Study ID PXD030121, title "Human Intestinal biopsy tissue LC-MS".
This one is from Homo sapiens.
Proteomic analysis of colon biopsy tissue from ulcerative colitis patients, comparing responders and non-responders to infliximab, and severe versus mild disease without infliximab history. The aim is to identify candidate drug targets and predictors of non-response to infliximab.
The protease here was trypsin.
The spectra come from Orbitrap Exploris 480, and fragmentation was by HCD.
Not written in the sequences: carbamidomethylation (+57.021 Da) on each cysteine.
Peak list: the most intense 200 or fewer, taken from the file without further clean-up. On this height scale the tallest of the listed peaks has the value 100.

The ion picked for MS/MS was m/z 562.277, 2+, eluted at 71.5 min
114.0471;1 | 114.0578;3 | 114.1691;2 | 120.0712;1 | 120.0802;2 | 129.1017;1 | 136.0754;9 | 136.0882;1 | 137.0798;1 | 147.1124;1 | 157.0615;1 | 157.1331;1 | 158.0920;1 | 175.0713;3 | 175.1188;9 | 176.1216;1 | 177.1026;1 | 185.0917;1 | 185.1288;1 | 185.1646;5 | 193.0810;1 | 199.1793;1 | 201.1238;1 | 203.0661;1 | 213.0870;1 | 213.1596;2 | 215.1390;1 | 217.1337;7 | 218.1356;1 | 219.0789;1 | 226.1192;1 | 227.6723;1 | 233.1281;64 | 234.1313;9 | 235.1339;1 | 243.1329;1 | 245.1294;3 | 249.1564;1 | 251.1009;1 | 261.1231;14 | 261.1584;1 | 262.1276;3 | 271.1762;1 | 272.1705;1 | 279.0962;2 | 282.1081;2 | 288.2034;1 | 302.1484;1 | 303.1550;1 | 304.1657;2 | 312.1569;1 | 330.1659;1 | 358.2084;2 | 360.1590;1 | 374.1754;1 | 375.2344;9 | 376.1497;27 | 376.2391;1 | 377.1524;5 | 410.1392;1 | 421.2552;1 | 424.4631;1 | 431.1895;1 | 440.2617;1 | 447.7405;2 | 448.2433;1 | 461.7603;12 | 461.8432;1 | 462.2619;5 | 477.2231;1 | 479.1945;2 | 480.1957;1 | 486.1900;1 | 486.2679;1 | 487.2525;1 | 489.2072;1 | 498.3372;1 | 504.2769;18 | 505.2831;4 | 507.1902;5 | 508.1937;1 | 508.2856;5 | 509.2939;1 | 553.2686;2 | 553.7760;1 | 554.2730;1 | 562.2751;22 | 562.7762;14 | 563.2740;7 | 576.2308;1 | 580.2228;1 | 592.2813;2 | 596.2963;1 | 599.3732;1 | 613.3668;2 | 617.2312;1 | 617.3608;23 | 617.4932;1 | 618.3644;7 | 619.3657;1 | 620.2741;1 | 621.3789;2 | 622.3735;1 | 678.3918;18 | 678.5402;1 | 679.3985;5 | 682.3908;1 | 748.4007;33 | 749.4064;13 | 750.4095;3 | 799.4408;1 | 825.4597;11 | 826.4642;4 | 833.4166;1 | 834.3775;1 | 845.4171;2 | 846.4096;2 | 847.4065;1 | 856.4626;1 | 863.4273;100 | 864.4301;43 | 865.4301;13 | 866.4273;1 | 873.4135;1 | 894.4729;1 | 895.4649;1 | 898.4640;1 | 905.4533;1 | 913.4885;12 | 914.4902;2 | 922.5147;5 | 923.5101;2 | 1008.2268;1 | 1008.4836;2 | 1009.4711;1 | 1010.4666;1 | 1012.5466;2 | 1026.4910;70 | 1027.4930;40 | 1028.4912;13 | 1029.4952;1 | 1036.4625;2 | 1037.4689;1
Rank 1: PYDMLESIR
Probability: 99%
Mods: none
Calculated mass: 1122.5379 Da
Share of listed intensity explained: 80%
Bonds covered: 8 of 8
Measured neutral mass: 1122.539 Da
Cleavage: one end was not made by the enzyme
Order taken from the database: none
Fragment ions: Y immonium 136.0754; Y immonium 13C 137.0798; y1-NH3 158.0920; y1 175.1188; y1 13C 176.1216; internal SI 201.1238; internal LE-CO 215.1390; a2 233.1281; a2 13C 234.1313; a2 13C2 235.1339; internal LE 243.1329; internal ML 245.1294; internal YD-CO 251.1009; b2 261.1231; b2 13C 262.1276; y2-NH3 271.1762; internal YD 279.0962; y2 288.2034; internal LES-H2O 312.1569; internal LES 330.1659; y3-NH3 358.2084; internal DML 360.1590; internal MLE 374.1754; y3 375.2344; b3 376.1497; y3 13C 376.2391; b3 13C 377.1524; internal YDM 410.1392; a4 479.1945; a4 13C 480.1957; y4-H2O 486.2679; y4-NH3 487.2525; y4 504.2769; y4 13C 505.2831; b4 507.1902; b4 13C 508.1937; p-H2O^2 553.2686; p^2 562.2751; p^2 13C 562.7762; p^2 13C2 563.2740; a5 592.2813; y5 617.3608; y5 13C 618.3644; y5 13C2 619.3657; b5 620.2741; y6 748.4007; y6 13C 749.4064; y6 13C2 750.4095; y7-H2O 845.4171; y7-NH3 846.4096; y7-NH3 13C 847.4065; y7 863.4273; y7 13C 864.4301; y7 13C2 865.4301; y7 13C3 866.4273; y8-H2O 1008.4836; y8-NH3 1009.4711; y8-NH3 13C 1010.4666; y8 1026.4910; y8 13C 1027.4930; y8 13C2 1028.4912; y8 13C3 1029.4952